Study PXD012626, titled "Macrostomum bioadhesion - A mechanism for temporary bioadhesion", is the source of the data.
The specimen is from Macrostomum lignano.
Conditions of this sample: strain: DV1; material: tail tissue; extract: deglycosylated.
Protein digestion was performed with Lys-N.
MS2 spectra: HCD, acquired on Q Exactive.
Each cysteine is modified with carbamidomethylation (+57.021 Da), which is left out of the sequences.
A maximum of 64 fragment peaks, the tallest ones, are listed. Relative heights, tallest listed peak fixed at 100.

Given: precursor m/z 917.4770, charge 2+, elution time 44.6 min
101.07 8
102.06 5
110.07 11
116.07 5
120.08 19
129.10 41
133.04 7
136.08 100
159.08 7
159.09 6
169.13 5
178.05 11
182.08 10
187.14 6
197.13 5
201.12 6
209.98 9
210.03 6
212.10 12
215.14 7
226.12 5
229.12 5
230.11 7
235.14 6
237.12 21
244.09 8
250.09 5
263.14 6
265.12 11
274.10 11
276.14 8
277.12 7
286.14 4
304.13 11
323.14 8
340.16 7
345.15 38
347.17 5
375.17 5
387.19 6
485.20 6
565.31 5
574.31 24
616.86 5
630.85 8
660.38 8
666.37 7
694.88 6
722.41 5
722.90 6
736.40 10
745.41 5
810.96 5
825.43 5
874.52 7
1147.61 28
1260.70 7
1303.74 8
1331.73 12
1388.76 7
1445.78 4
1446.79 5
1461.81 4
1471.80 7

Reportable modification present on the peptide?
None to report.

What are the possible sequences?
KRVFETLTGDLAGTYY 99%

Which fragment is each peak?
  102.06 imm(E)
  120.08 imm(F)
  136.08 imm(Y)
  159.08 int TG
  182.08 y1+
  187.14 int TL-CO
  197.13 int TL-H2O
  201.12 int DL-CO
  212.10 int AGT-H2O
  215.14 int TL
  229.12 int DL
  230.11 int AGT
  237.12 int TY-CO
  265.12 int TY
  274.10 int TGD
  277.12 int FE
  286.14 int GDL
  345.15 y2+
  387.19 int LTGD
  485.20 y4-H2O+
  565.31 b10-H2O++
  574.31 b10++
  630.85 b11++
  660.38 b5+
  666.37 b12++
  694.88 b13++
  736.40 b14-H2O++
  745.41 b14++
  874.52 b7+
  1147.61 b10+
  1260.70 b11+
  1303.74 a12+
  1331.73 b12+
  1388.76 b13+
  1471.80 b14-H2O+

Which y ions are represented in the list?
y1 and y2.

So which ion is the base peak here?
m/z 136.08 is due to imm(Y), that is, the immonium ion of tyrosine.

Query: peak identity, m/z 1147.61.
The peak at m/z 1147.61 belongs to b10+, i.e. the first 10 residues (KRVFETLTGD), charge 1+.